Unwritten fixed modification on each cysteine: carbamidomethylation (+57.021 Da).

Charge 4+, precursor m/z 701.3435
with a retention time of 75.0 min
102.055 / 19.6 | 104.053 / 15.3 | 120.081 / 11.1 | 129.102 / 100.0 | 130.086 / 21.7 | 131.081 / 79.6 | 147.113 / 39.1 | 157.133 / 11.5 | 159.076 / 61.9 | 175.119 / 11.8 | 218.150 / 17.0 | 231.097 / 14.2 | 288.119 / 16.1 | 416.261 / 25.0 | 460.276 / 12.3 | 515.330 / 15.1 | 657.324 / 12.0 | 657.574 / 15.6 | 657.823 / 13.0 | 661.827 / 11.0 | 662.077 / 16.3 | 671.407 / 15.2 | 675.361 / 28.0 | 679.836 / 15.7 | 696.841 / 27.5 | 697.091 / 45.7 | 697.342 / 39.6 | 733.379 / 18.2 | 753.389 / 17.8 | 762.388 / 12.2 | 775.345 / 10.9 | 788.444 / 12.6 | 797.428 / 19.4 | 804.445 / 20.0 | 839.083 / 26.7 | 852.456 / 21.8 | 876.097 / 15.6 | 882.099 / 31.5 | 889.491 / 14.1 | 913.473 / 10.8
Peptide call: SAETEKEMATMKEEFQKTKDELAK
Probability correct: 90%
Mods: none; Chemical formula: C118H196N30O44S2; Calculated mass: 2801.3463 Da; Mass error: -0.5 ppm; Intensity explained: 74%; Bonds covered: 11 of 23; Measured neutral mass: 2801.345 Da
Interpreted peaks:
| m/z | ion |
|---|---|
| 102.055 | immonium E |
| 104.053 | immonium M |
| 120.081 | immonium F |
| 129.102 | y1-H2O |
| 130.086 | y1-NH3 |
| 131.081 | a2 |
| 147.113 | y1 |
| 159.076 | b2 |
| 218.150 | y2 |
| 231.097 | int ET |
| 288.119 | b3 |
| 460.276 | y4 |
| 661.827 | y22^4 |
| 662.077 | y22^4 M+1 |
| 696.841 | p-H2O^4 |
| 697.091 | p-NH3^4 |
| 697.342 | p-NH3^4 M+1 |
| 733.379 | y12^2 |
| 762.388 | y19^3 |
| 775.345 | b7 |
| 797.428 | y13^2 |
| 804.445 | y7 |
| 839.083 | y21^3 |
| 882.099 | y22^3 |
| 913.473 | y15^2 |

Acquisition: The sample is from Homo sapiens. Digestion protease: trypsin. The data were collected using HCD fragmentation.